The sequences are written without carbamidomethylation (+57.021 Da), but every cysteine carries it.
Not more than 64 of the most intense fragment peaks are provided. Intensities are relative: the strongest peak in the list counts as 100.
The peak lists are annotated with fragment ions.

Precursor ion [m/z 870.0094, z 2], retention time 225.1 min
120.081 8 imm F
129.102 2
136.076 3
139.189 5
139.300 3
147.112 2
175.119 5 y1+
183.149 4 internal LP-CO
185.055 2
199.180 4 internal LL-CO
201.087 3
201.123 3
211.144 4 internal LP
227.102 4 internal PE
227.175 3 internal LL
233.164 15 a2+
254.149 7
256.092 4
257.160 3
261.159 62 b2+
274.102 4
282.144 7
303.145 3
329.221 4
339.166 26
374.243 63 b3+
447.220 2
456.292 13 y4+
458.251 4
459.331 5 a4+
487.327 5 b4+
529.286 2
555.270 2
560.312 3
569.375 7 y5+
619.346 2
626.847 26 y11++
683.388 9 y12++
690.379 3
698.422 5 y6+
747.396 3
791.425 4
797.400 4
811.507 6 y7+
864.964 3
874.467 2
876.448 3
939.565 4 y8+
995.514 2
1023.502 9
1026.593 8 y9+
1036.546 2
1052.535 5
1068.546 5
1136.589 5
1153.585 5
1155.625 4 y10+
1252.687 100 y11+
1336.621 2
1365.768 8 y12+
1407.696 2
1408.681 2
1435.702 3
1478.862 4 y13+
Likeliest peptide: IFLLPESQLELPLAR
Certainty: 99%
Modifications: none; Calculated monoisotopic mass: 1738.0029 Da; Cleavages seen: 11 of 14; Neutral mass: 1738.004 Da; Order taken from the database: I1-F2, P12-A14
Likely also present: AESDAQIFEAFAPWR, charge 2, m/z 869.42; its peaks: 201.09 b2+; 458.25 y3+; 529.29 y4+; 747.40 y6+; 1023.50 y8+; 1136.59 y9+

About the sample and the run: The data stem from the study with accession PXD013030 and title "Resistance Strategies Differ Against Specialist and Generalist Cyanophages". Sample details: organism: Synechococcus; treatment: uninfected. Proteolytic enzyme: trypsin. Spectra were acquired by HCD fragmentation; the instrument was Q Exactive.